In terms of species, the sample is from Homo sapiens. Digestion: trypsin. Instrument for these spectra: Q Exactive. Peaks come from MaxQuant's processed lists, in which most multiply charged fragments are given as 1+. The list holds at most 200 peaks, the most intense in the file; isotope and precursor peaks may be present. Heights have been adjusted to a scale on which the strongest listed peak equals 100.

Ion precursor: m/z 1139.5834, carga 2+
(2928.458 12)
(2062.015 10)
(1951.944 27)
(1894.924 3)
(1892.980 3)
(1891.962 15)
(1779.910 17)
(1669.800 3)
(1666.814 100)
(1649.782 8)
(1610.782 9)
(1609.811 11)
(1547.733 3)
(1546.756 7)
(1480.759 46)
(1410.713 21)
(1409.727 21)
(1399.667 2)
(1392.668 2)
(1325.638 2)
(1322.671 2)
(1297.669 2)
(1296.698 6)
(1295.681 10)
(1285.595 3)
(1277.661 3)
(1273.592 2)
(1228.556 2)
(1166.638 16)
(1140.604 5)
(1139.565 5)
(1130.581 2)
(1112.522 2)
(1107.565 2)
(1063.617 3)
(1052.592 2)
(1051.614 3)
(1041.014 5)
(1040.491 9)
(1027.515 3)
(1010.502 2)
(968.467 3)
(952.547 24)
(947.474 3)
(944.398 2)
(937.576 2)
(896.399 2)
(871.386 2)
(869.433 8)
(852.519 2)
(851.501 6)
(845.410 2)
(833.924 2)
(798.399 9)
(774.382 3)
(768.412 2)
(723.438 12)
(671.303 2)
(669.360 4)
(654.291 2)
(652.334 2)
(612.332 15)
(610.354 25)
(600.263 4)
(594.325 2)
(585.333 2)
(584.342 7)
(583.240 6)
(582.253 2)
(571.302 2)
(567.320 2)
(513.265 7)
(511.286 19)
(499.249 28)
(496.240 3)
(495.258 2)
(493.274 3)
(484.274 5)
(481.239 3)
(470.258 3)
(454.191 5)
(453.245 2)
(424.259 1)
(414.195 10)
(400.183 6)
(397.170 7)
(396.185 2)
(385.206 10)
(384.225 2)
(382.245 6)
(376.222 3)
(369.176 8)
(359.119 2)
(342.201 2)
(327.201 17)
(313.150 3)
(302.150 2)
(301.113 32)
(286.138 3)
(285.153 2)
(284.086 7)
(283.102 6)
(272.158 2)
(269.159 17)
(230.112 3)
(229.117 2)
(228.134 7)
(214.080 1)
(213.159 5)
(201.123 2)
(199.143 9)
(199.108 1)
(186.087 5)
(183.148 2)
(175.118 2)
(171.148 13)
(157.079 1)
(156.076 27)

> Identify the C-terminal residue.
It is histidine (H).

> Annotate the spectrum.
156.076: y1
157.079: y1 isotope
171.148: a2
186.087: internal-QG
199.143: b2
201.123: internal-VT
213.159: internal-IV
228.134: internal-VQ
229.117: internal-DI
230.112: internal-TQ
269.159: y2
285.153: internal-VQG
286.138: internal-GDI
301.113: internal-QGD
327.201: b3
342.201: internal-IVE
359.119: internal-NED
382.245: y3
384.225: b4
400.183: internal-VQGD
414.195: internal-QGDI
470.258: internal-QIVE
481.239: b5-H2O
493.274: y4-H2O
499.249: b5
511.286: y4
584.342: a6
594.325: b6-H2O
610.354: y5
612.332: b6
652.334: b7-NH3
669.360: b7
723.438: y6
798.399: b8
833.924: y15^2
851.501: y7
869.433: b9
952.547: y8
1051.614: y9
1112.522: b11
1130.581: precursor-H2O^2
1166.638: y10
1277.661: y11-H2O
1295.681: y11
1409.727: y12
1480.759: y13
1609.811: y14
1649.782: y15-NH3
1666.814: y15
1779.910: y16
1894.924: y17
1951.944: y18
2062.015: y19-H2O

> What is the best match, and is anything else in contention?
  VVQGDIGEANEDVTQIVEILH	secure

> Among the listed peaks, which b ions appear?
b2, b3, b4, b5, b6, b7, b8, b9 and b11.

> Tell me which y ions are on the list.
y1, y2, y3, y4, y5, y6, y7, y8, y9, y10, y11, y12, y13, y14, y15, y16, y17 and y18.